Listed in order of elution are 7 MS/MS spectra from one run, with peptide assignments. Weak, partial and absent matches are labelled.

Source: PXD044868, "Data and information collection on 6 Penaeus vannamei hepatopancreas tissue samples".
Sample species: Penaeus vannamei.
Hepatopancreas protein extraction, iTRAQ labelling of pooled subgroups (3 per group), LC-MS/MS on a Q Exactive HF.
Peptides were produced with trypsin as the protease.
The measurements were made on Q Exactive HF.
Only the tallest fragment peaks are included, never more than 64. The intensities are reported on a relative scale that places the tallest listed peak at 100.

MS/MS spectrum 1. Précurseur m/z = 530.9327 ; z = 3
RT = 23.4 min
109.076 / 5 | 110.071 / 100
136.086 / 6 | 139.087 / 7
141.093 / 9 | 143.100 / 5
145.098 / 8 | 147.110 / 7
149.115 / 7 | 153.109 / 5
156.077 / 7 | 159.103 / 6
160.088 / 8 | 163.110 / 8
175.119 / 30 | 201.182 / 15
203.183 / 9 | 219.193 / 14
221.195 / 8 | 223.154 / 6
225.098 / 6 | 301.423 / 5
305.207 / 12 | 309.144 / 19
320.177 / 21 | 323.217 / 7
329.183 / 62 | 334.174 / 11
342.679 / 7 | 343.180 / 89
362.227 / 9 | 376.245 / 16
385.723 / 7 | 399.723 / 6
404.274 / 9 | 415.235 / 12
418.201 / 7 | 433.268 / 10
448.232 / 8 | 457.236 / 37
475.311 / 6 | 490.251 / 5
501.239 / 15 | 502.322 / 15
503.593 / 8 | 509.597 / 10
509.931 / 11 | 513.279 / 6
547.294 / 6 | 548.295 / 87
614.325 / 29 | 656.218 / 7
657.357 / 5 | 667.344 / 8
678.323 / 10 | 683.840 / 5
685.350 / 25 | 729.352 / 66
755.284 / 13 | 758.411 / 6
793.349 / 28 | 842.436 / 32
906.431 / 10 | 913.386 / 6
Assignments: 175.119 is y1 +R, 418.201 is y3 +NE, 678.323 is y5 +IM(+15.99), 793.349 is y6 +D, 906.431 is y7 +I, 376.245 is b1 +(+304.21)-A, 433.268 is b2 +G, 548.295 is b3 +N(+0.98), 685.350 is b4 +H, 343.180 is b4++, 399.723 is b5++ +I, 457.236 is b6++ +D, 501.239 is y4-CH4SO, 614.325 is y5-CH4SO, 729.352 is y6-CH4SO, 842.436 is y7-CH4SO, 667.344 is b4-H2O, 334.174 is b4-H2O++, 448.232 is b6-H2O++, 657.357 is a4, 509.597 is prec-CH4SO+++, 110.071 is imm. H, 509.931 is prec-CH4SO+++ isotope
Putative IDs:
1) (+304.21)-AGN(+0.98)HIDIM(+15.99)NER (confidence 99%)
Elemental formula: C58[13C]7H107N20[15N]O23S
Monoisotopic mass: 1589.7775 Da
Bonds covered: 8 of 10
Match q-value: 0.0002
Residues the ladder does not order: I7-M8, N9-E10

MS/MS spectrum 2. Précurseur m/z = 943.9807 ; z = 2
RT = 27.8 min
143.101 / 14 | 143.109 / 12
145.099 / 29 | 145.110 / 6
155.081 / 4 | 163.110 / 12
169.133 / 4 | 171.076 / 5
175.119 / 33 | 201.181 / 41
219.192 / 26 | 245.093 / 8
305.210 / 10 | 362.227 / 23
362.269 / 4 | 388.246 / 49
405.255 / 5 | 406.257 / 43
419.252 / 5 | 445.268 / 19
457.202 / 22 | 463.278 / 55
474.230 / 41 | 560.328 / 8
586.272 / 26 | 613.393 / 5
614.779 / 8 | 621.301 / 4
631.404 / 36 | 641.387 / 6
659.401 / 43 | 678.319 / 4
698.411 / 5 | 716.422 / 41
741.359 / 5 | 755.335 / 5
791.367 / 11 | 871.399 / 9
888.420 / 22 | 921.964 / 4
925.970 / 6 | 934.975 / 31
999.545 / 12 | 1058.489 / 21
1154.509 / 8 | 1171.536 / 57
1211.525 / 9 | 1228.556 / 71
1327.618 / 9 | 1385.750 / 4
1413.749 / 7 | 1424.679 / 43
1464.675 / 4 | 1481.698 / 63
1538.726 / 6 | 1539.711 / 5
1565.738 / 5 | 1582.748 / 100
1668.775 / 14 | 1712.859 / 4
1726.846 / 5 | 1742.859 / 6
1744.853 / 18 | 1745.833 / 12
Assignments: 175.119 is y1 +R, 474.230 is y4 +P(+15.99)GE, 621.301 is y5 +F, 678.319 is y6 +G, 791.367 is y7 +P(+15.99), 888.420 is y8 +P, 1058.489 is y10 +P(+15.99)G, 1171.536 is y11 +P(+15.99), 586.272 is y11++, 1228.556 is y12 +G, 614.779 is y12++, 1327.618 is y13 +V, 1424.679 is y14 +P, 1481.698 is y15 +G, 741.359 is y15++, 406.257 is b1 +(+304.21)-T, 463.278 is b2 +G, 560.328 is b3 +P, 659.401 is b4 +V, 716.422 is b5 +G, 999.545 is b8 +P(+15.99)P(+15.99)G, 457.202 is y4-NH3, 871.399 is y8-NH3, 1154.509 is y11-NH3, 1211.525 is y12-NH3, 1464.675 is y15-NH3, 445.268 is b2-H2O, 641.387 is b4-H2O, 698.411 is b5-H2O, 631.404 is a4, 934.975 is prec-H2O++, 155.081 is internal GP, 171.076 is internal GP(+15.99), 305.210 is tag ion
Putative IDs:
1) (+304.21)-TGPVGP(+15.99)P(+15.99)GPP(+15.99)GFP(+15.99)GER (confidence 75%)
2) something else (confidence 25%)

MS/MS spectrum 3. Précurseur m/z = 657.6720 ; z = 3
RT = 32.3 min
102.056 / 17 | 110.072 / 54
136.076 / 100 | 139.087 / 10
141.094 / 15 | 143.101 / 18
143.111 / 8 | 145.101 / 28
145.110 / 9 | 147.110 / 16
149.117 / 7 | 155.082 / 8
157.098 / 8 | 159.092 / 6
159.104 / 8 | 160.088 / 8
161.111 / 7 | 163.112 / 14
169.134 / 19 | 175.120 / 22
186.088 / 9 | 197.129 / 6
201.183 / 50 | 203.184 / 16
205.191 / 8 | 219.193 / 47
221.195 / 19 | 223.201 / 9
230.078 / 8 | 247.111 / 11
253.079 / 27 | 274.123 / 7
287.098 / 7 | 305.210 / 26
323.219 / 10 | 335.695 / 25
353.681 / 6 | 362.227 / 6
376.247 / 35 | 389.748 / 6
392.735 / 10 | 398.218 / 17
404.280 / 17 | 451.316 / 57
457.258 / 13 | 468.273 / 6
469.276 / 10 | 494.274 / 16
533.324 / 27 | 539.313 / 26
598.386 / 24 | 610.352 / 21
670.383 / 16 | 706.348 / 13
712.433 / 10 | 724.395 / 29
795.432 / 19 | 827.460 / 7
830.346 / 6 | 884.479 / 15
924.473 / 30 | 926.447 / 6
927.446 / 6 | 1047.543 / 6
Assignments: 451.316 is y1 +K(+304.21), 598.386 is y2 +F, 712.433 is y3 +N, 827.460 is y4 +N(+0.98), 884.479 is y5 +G, 1047.543 is y6 +Y, 376.247 is b1 +(+304.21)-A, 539.313 is b2 +Y, 610.352 is b3 +A, 724.395 is b4 +N, 795.432 is b5 +A, 924.473 is b6 +E, 287.098 is internal GN(+0.98)N, 102.056 is imm. E, 136.076 is imm. Y
Putative IDs:
1) (+304.21)-AYANAEYGN(+0.98)NFK(+304.21) (confidence 95%)
2) (+304.21)-AYANAEYGNN(+0.98)FK(+304.21) (confidence 5%)
Too few site-determining ions to place the modification firmly.
Elemental formula: C75[13C]14H131N21[15N]2O27
Monoisotopic mass: 1969.9995 Da
Bonds covered: 11 of 11
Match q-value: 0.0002
Residues the ladder does not order: none

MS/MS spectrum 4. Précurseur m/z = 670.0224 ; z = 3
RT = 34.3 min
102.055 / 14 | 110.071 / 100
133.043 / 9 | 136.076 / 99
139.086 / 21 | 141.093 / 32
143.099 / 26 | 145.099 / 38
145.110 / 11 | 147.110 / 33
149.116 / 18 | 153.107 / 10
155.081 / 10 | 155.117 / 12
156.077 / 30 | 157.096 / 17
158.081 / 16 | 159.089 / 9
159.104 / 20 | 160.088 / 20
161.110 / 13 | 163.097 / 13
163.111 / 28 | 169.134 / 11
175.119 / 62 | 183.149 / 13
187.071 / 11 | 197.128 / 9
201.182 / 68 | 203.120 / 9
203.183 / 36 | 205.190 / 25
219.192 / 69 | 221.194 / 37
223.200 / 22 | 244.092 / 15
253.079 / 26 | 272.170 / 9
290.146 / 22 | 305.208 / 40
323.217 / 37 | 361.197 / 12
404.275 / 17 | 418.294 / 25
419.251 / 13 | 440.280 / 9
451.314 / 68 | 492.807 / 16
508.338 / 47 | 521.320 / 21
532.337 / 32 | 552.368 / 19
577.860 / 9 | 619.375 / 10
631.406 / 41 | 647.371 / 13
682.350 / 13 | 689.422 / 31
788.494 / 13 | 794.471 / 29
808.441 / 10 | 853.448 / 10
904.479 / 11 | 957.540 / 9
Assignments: 451.314 is y1 +K(+304.21), 508.338 is y2 +G, 808.441 is y5 +GN(+0.98)Q, 418.294 is b1 +(+304.21)-I, 532.337 is b2 +N, 631.406 is b3 +V, 794.471 is b4 +Y, 957.540 is b5 +Y, 619.375 is y3-NH3, 102.055 is imm. E, 136.076 is imm. Y
Putative IDs:
1) (+304.21)-INVYYNEGN(+0.98)QGK(+304.21) (confidence 65%)
2) (+304.21)-INVYYNEGNQ(+0.98)GK(+304.21) (confidence 25%)
3) (+304.21)-INVYYN(+0.98)EGNQGK(+304.21) (confidence 5%)
Too few site-determining ions to place the modification firmly.

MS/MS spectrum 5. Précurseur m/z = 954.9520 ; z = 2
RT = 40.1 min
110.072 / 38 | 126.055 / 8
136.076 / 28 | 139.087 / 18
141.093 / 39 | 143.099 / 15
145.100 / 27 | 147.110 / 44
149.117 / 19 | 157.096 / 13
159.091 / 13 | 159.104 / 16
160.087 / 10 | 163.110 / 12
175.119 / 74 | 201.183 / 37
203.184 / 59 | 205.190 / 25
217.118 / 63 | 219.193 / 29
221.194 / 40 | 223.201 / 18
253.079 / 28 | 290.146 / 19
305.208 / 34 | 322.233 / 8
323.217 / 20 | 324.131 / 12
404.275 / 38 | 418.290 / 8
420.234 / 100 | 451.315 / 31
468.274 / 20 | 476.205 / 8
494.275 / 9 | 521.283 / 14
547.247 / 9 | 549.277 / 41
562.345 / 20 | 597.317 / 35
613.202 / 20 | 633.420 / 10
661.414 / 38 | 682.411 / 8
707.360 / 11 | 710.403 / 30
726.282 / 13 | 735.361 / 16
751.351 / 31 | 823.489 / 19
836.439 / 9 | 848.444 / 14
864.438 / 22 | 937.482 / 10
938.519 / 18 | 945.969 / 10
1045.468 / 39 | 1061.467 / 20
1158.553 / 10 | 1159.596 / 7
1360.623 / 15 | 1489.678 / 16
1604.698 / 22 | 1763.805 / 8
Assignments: 175.119 is y1 +R, 290.146 is y2 +D, 476.205 is y4 +GE, 547.247 is y5 +A, 1045.468 is y9, 1158.553 is y10 +L, 1360.623 is y11 +W(+15.99), 1489.678 is y12 +E, 420.234 is b1 +(+304.21)-D, 549.277 is b2 +E, 751.351 is b3 +W(+15.99), 864.438 is b4 +L, 521.283 is a2, 836.439 is a4, 159.091 is imm. W
Putative IDs:
1) (+304.21)-DEW(+15.99)LPSWQAGEDR (confidence 75%)
2) something else (confidence 25%)

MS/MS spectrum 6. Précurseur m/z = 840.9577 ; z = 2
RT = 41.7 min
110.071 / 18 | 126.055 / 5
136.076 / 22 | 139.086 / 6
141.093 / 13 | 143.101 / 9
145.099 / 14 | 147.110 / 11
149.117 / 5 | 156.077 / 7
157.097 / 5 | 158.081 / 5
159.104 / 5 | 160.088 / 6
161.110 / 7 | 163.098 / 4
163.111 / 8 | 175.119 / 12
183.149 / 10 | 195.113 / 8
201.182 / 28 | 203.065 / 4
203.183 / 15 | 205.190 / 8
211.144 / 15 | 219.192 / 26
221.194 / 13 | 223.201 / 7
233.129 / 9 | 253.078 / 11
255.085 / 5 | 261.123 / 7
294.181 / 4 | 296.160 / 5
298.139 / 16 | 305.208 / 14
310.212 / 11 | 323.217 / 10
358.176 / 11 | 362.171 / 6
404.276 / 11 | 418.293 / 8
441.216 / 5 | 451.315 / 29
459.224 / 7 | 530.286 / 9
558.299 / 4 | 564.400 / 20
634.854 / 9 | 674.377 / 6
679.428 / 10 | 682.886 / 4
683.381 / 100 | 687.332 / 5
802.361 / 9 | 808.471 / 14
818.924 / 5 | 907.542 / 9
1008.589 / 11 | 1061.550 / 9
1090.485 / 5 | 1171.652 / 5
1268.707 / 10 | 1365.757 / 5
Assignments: 451.315 is y1 +K(+304.21), 564.400 is y2 +L, 679.428 is y3 +D, 808.471 is y4 +E, 907.542 is y5 +V, 1008.589 is y6 +T, 1171.652 is y7 +Y, 1268.707 is y8 +P, 634.854 is y8++, 1365.757 is y9 +P, 683.381 is y9++, 203.065 is b2 +DS, 674.377 is y9-H2O++, 298.139 is b3-H2O, 358.176 is internal PPY, 362.171 is internal PYT, 459.224 is internal PPYT, 687.332 is internal PPYTVE, 136.076 is imm. Y
Putative IDs:
1) DSLPPYTVEDLK(+304.21) (confidence 99%)
Elemental formula: C69[13C]7H121N16[15N]O25
Monoisotopic mass: 1679.8925 Da
Bonds covered: 10 of 11
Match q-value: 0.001
Residues the ladder does not order: D1-S2

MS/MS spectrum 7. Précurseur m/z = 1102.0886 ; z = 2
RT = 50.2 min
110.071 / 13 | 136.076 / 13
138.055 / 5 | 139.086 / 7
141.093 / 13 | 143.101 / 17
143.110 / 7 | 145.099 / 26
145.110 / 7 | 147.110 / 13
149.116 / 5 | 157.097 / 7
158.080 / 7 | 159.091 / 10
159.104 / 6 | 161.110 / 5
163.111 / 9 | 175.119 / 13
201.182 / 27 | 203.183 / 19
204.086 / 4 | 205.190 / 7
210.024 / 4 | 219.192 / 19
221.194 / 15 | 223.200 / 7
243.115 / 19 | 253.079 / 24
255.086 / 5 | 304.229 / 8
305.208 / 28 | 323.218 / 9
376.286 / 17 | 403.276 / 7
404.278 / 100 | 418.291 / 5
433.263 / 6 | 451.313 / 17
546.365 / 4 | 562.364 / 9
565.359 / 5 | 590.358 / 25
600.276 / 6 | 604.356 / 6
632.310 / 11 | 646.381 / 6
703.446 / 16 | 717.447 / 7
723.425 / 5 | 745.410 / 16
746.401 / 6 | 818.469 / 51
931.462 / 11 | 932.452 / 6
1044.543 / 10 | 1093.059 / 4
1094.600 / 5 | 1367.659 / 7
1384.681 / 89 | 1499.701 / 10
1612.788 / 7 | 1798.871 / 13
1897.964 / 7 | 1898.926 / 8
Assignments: 175.119 is y1 +R, 632.310 is y6, 931.462 is y9 +GEI, 1044.543 is y10 +I, 1384.681 is y13 +PNE, 1499.701 is y14 +D, 1612.788 is y15 +L, 1798.871 is y16 +W, 404.278 is b1 +(+304.21)-V, 590.358 is b2 +W, 703.446 is b3 +L, 818.469 is b4 +D, 1367.659 is y13-NH3, 376.286 is a1, 562.364 is a2, 1093.059 is prec-NH3++, 159.091 is imm. W
Putative IDs:
1) (+304.21)-VWLDPNEIGEIGQANSR picked at isotope +1 (confidence 90%)
Elemental formula: C89[13C]7H152N27[15N]O31
Monoisotopic mass: 2201.1383 Da
Bonds covered: 8 of 16
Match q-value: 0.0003
Residues the ladder does not order: P5-E7, G9-I11, G12-S16